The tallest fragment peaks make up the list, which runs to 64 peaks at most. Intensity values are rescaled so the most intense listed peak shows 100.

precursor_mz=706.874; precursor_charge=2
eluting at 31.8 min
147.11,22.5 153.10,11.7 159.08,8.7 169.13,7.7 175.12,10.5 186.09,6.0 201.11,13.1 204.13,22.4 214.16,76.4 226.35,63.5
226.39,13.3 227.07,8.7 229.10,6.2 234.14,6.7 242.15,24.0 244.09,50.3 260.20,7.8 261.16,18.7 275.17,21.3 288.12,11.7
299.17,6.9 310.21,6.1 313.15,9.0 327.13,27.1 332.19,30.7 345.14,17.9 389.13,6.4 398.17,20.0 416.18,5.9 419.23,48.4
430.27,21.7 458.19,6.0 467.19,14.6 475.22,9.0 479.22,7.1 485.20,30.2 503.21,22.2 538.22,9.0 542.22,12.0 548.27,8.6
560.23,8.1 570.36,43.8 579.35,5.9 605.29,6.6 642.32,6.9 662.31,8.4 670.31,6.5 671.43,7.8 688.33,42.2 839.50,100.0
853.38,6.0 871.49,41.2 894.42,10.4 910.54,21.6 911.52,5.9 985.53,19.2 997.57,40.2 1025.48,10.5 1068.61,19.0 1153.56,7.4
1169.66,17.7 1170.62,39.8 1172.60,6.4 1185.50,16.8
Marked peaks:
  147.11 y1
  261.16 y2
  570.36 y5
  839.50 y8
  910.54 y9
  997.57 y10
  1068.61 y11
  1169.66 y12
  244.09 b2
  345.14 b3
  416.18 b4
  503.21 b5
  227.07 b2-NH3
  327.13 b3-H2O
  398.17 b4-H2O
  485.20 b5-H2O
  475.22 a5
  310.21 PLV internal
  579.35 PATPLV internal
Assignment: DQTASAPATPLVNK
Match probability: 99%
PTMs: none
Elemental formula: C60H101N17O22
Bonds covered: 8 of 13
Protein match: Cordon-bleu protein-like 1 (COBLL1, Q53SF7)
Residues: 252-265
Order not fixed by the main ion series: D1-Q2, P7-T9, P10-V12

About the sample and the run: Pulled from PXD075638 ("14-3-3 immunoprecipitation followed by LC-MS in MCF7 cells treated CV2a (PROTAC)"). The sample originates from Homo sapiens. Sample details: strain: MCF7; material: cells; extract: pan-14-3-3 immunoprecipitation. The peptides come from proteins digested with trypsin. Instrument used: Orbitrap Exploris 480. Fragmentation used: HCD.